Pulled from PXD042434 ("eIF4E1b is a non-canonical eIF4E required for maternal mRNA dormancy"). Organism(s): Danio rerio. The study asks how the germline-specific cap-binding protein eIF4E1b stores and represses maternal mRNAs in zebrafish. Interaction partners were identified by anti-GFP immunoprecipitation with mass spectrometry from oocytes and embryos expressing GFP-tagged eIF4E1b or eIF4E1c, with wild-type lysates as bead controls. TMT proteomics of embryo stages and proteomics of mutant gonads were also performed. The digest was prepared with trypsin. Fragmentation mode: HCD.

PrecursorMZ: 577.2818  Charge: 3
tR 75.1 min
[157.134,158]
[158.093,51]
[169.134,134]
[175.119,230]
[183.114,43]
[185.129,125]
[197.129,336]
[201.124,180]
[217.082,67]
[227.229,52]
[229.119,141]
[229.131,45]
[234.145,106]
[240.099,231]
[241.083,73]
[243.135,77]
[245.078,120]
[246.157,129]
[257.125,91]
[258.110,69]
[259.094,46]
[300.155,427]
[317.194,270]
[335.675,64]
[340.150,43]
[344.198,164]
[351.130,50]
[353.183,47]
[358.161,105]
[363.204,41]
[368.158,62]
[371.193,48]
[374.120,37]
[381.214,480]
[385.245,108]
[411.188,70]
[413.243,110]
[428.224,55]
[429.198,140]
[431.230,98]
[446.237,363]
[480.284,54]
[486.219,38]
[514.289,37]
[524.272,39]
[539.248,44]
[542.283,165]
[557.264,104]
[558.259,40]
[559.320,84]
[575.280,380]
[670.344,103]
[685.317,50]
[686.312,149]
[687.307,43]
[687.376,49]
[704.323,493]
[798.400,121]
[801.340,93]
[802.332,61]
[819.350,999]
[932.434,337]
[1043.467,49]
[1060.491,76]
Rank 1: IADLEQQLDEEEAAR (99%)
Mods: none | Chemical formula: C71H116N20O30 | Calculated mass: 1728.8166 Da | Matched intensity: 77% | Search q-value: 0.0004 | Protein: Myosin-9 isoform X1 (myh9b, A0AC58J082) | Taxon: Danio rerio | Measured neutral mass: 1728.824 Da | Peptide ends: one end was not made by the enzyme
Assigned peaks: 157.134 a(2); 158.093 y(1)-NH3; 175.119 y(1); 185.129 b(2); 201.124 internal DL-CO; 217.082 internal DE-CO; 229.119 internal DL; 229.131 y(2)-NH3; 240.099 internal EQ-H2O; 241.083 internal EE-H2O; 243.135 internal LE; 245.078 internal DE; 246.157 y(2); 257.125 internal QQ; 258.110 internal EQ; 259.094 internal EE; 300.155 b(3); 317.194 y(3); 340.150 internal DLE-H2O; 353.183 internal LEQ-H2O; 358.161 internal DLE; 371.193 internal LEQ; 374.120 internal DEE; 385.245 a(4); 413.243 b(4); 428.224 y(4)-H2O; 429.198 internal ADLE; 446.237 y(4); 486.219 internal DLEQ; 514.289 a(5); 524.272 b(5)-H2O; 542.283 b(5); 557.264 y(5)-H2O; 558.259 y(5)-NH3; 575.280 y(5); 670.344 b(6); 686.312 y(6)-H2O; 704.323 y(6); 798.400 b(7); 801.340 y(7)-H2O; 819.350 y(7); 932.434 y(8); 1043.467 y(9)-NH3; 1060.491 y(9)